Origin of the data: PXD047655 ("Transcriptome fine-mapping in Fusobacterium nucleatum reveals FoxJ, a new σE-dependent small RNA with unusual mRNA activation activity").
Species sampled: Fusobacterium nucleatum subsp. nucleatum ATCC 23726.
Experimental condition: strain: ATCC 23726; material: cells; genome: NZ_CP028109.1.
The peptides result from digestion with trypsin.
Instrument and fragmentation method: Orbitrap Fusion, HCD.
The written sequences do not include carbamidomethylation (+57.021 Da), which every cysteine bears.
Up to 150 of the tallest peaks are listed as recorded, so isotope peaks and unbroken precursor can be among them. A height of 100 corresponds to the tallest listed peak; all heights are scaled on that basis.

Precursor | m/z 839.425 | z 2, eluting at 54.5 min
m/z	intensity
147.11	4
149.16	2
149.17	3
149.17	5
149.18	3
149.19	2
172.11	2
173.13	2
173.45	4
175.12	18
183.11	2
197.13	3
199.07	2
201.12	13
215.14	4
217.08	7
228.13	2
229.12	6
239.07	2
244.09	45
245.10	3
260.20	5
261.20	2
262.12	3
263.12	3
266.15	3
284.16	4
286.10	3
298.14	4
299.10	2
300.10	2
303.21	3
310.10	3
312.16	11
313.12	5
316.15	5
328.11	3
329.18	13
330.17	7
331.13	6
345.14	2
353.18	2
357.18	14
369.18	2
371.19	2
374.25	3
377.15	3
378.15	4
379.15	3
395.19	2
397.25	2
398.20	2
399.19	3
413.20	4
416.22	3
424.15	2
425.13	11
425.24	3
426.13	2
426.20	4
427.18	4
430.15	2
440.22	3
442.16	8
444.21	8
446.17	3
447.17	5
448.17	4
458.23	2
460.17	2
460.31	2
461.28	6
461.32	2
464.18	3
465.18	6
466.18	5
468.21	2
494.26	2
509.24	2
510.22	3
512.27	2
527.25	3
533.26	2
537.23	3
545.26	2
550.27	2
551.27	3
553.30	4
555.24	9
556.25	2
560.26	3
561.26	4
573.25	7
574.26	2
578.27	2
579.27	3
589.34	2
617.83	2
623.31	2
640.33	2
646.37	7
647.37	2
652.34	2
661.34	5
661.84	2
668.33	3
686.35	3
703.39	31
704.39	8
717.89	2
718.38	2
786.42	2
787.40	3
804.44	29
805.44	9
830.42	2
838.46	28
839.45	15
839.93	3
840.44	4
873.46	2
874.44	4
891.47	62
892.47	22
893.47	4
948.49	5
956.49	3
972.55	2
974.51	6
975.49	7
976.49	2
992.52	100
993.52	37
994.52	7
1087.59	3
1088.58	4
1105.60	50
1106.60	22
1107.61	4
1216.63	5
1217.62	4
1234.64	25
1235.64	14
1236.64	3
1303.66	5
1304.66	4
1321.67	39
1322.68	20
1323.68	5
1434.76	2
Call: GADLSELTSTGGQSAKR, 0.50 or GADLSEITSTGGQSAKR, 0.50
The sequence fits with Ile and with Leu.
Neutral mass: 1676.835 Da
Peak identities (best match):
* 175.12 = y1+
* 303.21 = y2+
* 374.25 = y3+
* 461.28 = y4+
* 589.34 = y5+
* 646.37 = y6+
* 703.39 = y7+
* 804.44 = y8+
* 891.47 = y9+
* 992.52 = y10+
* 1105.60 = y11+
* 553.30 = y11++
* 1234.64 = y12+
* 617.83 = y12++
* 1321.67 = y13+
* 661.34 = y13++
* 1434.76 = y14+
* 717.89 = y14++
* 244.09 = b3+
* 357.18 = b4+
* 444.21 = b5+
* 573.25 = b6+
* 786.42 = y8-H2O+
* 873.46 = y9-H2O+
* 874.44 = y9-NH3+
* 974.51 = y10-H2O+
* 975.49 = y10-NH3+
* 1087.59 = y11-H2O+
* 1088.58 = y11-NH3+
* 1216.63 = y12-H2O+
* 1303.66 = y13-H2O+
* 652.34 = y13-H2O++
* 426.20 = b5-H2O+
* 555.24 = b6-H2O+
* 668.33 = b7-H2O+
* 329.18 = a4+
* 416.22 = a5+
* 545.26 = a6+
* 830.42 = precursor-H2O++
* 173.13 = internal LS-CO
* 183.11 = internal LS-H2O
* 197.13 = internal LT-H2O
* 199.07 = internal SE-H2O
* 201.12 = internal LS
* 215.14 = internal LT
* 217.08 = internal SE
* 229.12 = internal DL
* 298.14 = internal DLS-H2O
* 312.16 = internal LSE-H2O
* 316.15 = internal DLS
* 330.17 = internal LSE
* 245.10 = b3+ 13C
* 556.25 = b6-H2O+ 13C
* 574.26 = b6+ 13C
* 647.37 = y6+ 13C
* 661.84 = y13++ 13C
* 704.39 = y7+ 13C
* 718.38 = y14++ 13C
* 805.44 = y8+ 13C
* 892.47 = y9+ 13C
* 893.47 = y9+ 13C2
* 976.49 = y10-NH3+ 13C
* 993.52 = y10+ 13C
* 994.52 = y10+ 13C2
* 1106.60 = y11+ 13C
* 1107.61 = y11+ 13C2
* 1217.62 = y12-H2O+ 13C
* 1235.64 = y12+ 13C
* 1236.64 = y12+ 13C2
* 1304.66 = y13-H2O+ 13C
* 1322.68 = y13+ 13C
* 1323.68 = y13+ 13C2